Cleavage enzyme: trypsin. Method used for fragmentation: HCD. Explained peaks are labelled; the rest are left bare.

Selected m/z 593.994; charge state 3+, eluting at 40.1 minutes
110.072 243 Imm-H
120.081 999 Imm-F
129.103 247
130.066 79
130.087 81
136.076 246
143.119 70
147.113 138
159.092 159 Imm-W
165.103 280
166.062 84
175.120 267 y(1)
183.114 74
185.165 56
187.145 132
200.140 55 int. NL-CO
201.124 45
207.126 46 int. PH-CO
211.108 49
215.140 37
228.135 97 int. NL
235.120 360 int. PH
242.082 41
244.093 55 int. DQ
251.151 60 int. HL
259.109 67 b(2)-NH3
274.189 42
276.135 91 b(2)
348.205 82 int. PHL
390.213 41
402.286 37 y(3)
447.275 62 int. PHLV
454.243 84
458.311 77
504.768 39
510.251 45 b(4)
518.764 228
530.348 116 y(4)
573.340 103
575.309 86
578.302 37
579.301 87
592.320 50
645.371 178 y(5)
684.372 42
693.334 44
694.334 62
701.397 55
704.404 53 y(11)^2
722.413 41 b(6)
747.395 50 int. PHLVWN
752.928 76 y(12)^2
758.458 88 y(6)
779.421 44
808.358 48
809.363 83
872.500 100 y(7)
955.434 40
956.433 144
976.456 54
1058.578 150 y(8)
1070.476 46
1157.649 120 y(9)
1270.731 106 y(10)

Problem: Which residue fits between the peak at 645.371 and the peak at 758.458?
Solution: Gap: 113.087 | Match: leucine or isoleucine (L/I) | Residue mass: 113.084

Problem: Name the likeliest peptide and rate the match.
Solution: FQPHLVWNLDQVKR - 99%

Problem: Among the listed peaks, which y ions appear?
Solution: y1, y3, y4, y5, y6, y7, y8, y9, y10, y11 and y12.

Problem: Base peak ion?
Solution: The peak at m/z 120.081 is the ion Imm-F, which here means the immonium ion of phenylalanine.

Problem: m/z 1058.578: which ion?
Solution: m/z 1058.578 is assigned as y(8), that is, the last 8 residues (WNLDQVKR), charge 1+.